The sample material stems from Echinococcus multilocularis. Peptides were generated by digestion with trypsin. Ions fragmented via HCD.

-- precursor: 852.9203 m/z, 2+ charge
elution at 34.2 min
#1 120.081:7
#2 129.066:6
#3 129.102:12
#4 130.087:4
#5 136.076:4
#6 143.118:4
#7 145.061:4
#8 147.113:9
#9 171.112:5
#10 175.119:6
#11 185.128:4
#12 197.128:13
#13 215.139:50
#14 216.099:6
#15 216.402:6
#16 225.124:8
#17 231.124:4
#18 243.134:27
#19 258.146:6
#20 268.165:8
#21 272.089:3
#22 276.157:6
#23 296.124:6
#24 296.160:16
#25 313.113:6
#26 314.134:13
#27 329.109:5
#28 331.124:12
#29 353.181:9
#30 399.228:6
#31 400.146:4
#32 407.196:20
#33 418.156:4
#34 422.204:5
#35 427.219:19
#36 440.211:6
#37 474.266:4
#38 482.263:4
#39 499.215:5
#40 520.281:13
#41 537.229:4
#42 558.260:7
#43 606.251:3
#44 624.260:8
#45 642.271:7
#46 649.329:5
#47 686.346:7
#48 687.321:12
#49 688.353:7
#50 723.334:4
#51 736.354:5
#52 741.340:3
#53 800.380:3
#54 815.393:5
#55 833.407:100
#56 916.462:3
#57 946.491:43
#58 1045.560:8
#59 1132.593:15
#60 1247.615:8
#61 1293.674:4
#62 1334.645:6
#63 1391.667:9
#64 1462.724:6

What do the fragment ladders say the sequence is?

Neutral precursor mass: 1703.826 Da, from m/z 852.9203 at charge 2+.

y ions read from the C-terminal end; the starting point is water plus a proton (19.018):
y1 147.113: +128.095 = K
y2 276.157: +129.044 = E
y3 407.196: +131.039 = M
y4 520.281: +113.085 = L/I
y5 649.329: +129.048 = E
y6 736.354: +87.025 = S
y7 833.407: +97.053 = P
y8 946.491: +113.084 = L/I
y9 1045.560: +99.069 = V
y10 1132.593: +87.033 = S
y11 1247.615: +115.022 = D
y12 1334.645: +87.030 = S
y13 1391.667: +57.022 = G
Delta (MH+ - last y): 313.17 = unidentified residues

Partial sequence: (313.17 Da)GSDSVLPSELMEK. I and L are not distinguished.

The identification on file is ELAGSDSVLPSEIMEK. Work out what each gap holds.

The gap of 313.17 is ELA, calculated 313.164.
The peptide's calculated mass is 1703.829 Da.

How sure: 0.99
Assigned peaks:
* 129.066 = internal AG
* 129.102 = y1-H2O
* 130.087 = y1-NH3
* 145.061 = internal GS
* 147.113 = y1
* 185.128 = internal LA
* 215.139 = a2
* 216.099 = internal AGS
* 225.124 = b2-H2O
* 243.134 = b2
* 258.146 = y2-H2O
* 276.157 = y2
* 296.124 = internal PSE-H2O
* 296.160 = b3-H2O
* 314.134 = internal PSE
* 331.124 = internal AGSD
* 353.181 = b4-H2O
* 407.196 = y3
* 427.219 = internal LPSE
* 440.211 = b5-H2O
* 520.281 = y4
* 558.260 = internal PSEIM
* 642.271 = b7-H2O
* 649.329 = y5
* 736.354 = y6
* 741.340 = b8-H2O
* 815.393 = y7-H2O
* 833.407 = y7
* 946.491 = y8
* 1045.560 = y9
* 1132.593 = y10
* 1247.615 = y11
* 1334.645 = y12
* 1391.667 = y13